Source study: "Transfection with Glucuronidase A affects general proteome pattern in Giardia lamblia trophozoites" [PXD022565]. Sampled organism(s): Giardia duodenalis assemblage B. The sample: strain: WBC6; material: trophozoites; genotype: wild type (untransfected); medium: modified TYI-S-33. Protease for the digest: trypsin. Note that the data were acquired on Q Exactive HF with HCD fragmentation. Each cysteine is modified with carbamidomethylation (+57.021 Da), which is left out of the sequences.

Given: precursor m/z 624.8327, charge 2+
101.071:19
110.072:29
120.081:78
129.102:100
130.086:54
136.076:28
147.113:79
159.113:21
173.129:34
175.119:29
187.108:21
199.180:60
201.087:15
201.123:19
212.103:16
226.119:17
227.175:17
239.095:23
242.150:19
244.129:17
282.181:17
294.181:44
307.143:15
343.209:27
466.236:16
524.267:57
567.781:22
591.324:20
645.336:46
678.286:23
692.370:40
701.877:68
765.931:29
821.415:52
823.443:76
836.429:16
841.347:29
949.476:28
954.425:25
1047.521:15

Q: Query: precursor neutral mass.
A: Computed: 1247.651 Da. Method: (m/z − 1.00728) × 2.

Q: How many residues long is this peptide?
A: The peptide has 11 residues.

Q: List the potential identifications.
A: VSLQETTFPAR (99%)

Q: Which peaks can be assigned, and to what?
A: 101.07 -> immonium Q, 120.08 -> immonium F, 159.11 -> a2, 175.12 -> y1, 187.11 -> b2, 282.18 -> b3-H2O, 343.21 -> y3, 466.24 -> y8-H2O^2, 591.32 -> y5, 692.37 -> y6, 821.42 -> y7, 949.48 -> y8

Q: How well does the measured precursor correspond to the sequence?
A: The calculated value is m/z 624.8328, and the resulting error is -0.1 ppm.